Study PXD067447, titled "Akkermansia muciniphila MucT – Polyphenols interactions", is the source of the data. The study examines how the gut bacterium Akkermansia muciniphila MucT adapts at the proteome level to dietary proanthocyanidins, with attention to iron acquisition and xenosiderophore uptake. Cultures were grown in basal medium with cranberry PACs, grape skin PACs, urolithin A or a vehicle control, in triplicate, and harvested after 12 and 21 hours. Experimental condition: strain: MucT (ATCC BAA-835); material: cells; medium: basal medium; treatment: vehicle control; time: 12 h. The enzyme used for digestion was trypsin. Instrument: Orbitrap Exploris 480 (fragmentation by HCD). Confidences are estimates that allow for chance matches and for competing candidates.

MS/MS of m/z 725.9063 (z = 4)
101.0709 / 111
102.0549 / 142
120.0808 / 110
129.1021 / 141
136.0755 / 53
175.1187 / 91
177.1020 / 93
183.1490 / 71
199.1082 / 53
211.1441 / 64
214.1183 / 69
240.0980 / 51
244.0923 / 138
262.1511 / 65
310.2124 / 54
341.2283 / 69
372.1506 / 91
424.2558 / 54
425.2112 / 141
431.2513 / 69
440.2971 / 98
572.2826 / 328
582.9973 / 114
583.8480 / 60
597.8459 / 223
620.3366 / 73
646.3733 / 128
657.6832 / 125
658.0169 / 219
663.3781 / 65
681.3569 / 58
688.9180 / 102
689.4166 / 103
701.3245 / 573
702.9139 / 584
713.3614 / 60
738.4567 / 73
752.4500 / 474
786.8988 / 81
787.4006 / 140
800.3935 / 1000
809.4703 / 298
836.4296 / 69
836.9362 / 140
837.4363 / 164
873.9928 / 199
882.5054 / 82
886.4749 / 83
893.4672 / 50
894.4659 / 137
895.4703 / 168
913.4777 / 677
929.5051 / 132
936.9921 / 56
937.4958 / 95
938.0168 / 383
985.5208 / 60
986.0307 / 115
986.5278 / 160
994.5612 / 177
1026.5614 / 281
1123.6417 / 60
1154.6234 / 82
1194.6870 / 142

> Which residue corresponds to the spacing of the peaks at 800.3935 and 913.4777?
Measured gap 113.0842 versus residue mass 113.0841: a match to leucine or isoleucine (L/I).

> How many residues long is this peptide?
Its length is 25 residues.

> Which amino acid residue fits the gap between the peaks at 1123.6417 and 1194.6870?
The gap amounts to 71.0453; the matching residue is alanine (A) at residue mass 71.0371.

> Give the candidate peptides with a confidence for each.
IARVPSKEEIAPIVNEQLIVEFYSR - firm, 99%

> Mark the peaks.
101.0709 imm Q, 102.0549 imm E, 120.0808 imm F, 136.0755 imm Y, 175.1187 y1, 183.1490 int. PI-CO, 211.1441 int. PI, 214.1183 int. VN, 244.0923 int. NE, 262.1511 y2, 310.2124 int. PIV, 341.2283 b3, 372.1506 int. NEQ, 424.2558 int. PIVN, 425.2112 y3, 431.2513 b12 3+, 440.2971 b4, 572.2826 y4, 582.9973 b16 3+, 597.8459 b11 2+, 646.3733 b12 2+, 663.3781 b18 3+, 681.3569 int. PIVNEQ, 701.3245 y5, 702.9139 b13 2+, 752.4500 b14 2+, 800.3935 y6, 809.4703 b15 2+, 873.9928 b16 2+, 895.4703 y7-H2O, 913.4777 y7, 929.5051 b17-NH3 2+, 938.0168 b17 2+, 994.5612 b18 2+, 1026.5614 y8, 1123.6417 b10, 1154.6234 y9, 1194.6870 b11